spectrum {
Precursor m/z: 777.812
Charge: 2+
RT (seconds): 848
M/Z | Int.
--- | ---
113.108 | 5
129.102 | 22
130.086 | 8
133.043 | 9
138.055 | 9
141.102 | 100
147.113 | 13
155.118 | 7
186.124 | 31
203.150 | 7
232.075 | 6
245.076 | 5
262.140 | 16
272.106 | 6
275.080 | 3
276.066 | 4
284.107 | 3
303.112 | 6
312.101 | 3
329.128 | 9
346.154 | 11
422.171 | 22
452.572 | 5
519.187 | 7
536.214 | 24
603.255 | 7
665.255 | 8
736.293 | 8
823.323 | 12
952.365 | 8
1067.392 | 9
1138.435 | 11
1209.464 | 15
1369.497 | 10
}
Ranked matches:
* (cam)-KC(cam)AADESAENC(cam)DK | good
Formula: C58H95N19O27S2; Calculated mass: 1553.6086 Da; Protein's organism: Equus caballus
Peaks accounted for:
186.12 → b1+
536.21 → y4+
129.10 → y1-H2O+
422.17 → y3+
262.14 → y2+
1209.46 → y11+
147.11 → y1+
823.32 → y7+
346.15 → b2+
1138.44 → y10+
1369.50 → y12+
329.13 → b2-NH3+
1067.39 → y9+
133.04 → imm(C(cam))
952.37 → y8+
130.09 → y1-NH3+
665.26 → y5+
736.29 → y6+
519.19 → y4-NH3+
603.26 → b5+
303.11 → int C(cam)AA
232.08 → int C(cam)A
245.08 → int DE
276.07 → int C(cam)D
275.08 → int NC(cam)

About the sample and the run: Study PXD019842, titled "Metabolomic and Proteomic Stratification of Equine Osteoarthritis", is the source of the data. The sample originates from Equus caballus. Recorded for this sample: material: synovial fluid; extract: native (no depletion). Enzymatic digestion was performed using trypsin. Recorded on Q Exactive.